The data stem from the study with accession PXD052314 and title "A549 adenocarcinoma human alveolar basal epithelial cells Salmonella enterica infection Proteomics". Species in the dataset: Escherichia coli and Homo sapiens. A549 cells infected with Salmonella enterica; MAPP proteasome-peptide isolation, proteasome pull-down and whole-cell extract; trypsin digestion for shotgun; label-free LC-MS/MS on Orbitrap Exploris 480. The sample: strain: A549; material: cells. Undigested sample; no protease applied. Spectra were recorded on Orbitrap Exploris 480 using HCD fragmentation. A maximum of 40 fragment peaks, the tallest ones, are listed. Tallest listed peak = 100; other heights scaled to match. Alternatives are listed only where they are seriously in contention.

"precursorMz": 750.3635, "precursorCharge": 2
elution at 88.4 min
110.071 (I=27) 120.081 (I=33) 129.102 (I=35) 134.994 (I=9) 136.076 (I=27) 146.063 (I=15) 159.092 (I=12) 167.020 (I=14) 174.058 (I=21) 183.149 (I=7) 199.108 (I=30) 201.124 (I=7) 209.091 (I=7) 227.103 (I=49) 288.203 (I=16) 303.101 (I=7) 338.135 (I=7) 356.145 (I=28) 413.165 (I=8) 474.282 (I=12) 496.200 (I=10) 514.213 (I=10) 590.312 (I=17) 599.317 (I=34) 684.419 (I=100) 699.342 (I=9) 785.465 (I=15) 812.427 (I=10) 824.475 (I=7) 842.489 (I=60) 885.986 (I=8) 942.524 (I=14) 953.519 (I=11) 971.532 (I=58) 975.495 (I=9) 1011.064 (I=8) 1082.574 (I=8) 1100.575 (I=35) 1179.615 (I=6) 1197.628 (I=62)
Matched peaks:
y2 +RL: 288.203
y3 +W: 474.282
y5 +PL: 684.419
y6 +T: 785.465
y7 +G: 842.489
y8 +E: 971.532
y9 +E: 1100.575
y10 +P: 1197.628
y10++: 599.317
b1 +(ac)-M: 174.058
b2 +E: 303.101
y7-H2O: 824.475
y8-H2O: 953.519
y10-H2O: 1179.615
y10-H2O++: 590.312
a1: 146.063
int TP: 199.108
int EP-H2O: 209.091
int EP: 227.103
int EPE-H2O: 338.135
int EPE: 356.145
int PEEG: 413.165
int PEEGT: 514.213
immonium W: 159.092
Interpretation: (ac)-MEPEEGTPLWRL
Confidence: very strong, 99%
Modifications: acetylation on the N-terminus
Calculated monoisotopic mass: 1498.7126 Da
Intensity explained: 73%
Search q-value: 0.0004
Protein's organism: Homo sapiens
Precursor neutral mass: 1498.712 Da
Order not shown by the fragments: P8-L9, R11-L12